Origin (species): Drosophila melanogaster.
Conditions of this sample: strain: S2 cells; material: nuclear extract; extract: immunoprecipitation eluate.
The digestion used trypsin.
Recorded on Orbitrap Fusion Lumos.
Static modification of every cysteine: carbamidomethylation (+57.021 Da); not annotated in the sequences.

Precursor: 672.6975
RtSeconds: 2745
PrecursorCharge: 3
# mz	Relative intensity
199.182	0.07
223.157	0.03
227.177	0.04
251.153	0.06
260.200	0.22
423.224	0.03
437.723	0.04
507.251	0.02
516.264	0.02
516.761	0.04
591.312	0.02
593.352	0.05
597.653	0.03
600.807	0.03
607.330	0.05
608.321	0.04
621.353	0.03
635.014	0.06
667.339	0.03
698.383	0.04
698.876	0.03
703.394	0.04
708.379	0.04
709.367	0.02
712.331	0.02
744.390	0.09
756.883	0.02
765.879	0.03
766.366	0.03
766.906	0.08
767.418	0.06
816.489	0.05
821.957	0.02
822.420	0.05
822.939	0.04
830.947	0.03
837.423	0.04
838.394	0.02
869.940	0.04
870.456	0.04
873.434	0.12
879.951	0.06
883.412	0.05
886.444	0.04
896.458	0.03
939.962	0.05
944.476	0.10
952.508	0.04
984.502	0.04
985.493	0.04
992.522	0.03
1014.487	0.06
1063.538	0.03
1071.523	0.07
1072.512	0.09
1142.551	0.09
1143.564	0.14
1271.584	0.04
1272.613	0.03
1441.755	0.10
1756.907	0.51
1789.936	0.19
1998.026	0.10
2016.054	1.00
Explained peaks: {"a2": 199.182, "b2": 227.177, "y2": 260.200, "b7-18^2": 423.224, "b10^2": 600.807, "y12^2": 698.383, "y6": 703.394, "y13^2": 766.906, "y7": 816.489, "y14-17^2": 822.420, "y14^2": 830.947, "b15-18^2": 869.940, "b15-17^2": 870.456, "y15-18^2": 886.444, "b8": 992.522, "b9": 1063.538, "b12": 1441.755, "b15": 1756.907, "y15": 1789.936}
Best match: LLEQHLEEAHLQLSDIK, confident, 99%
Mods: none | Calculated monoisotopic mass: 2015.0688 Da | Error: +0.9 ppm | Backbone bonds with an ion: 10 of 16 | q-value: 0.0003 | Protein's organism: Drosophila melanogaster | Residues whose order the peaks leave open: L6-E8, L13-D15, I16-K17
Probable co-eluting peptide: HLEVQHEASFEDFVTAR/3 at m/z 672.33, with b2 251.153, b6 744.390, y7 837.423, b7 873.434, y9 1071.523, y10 1142.551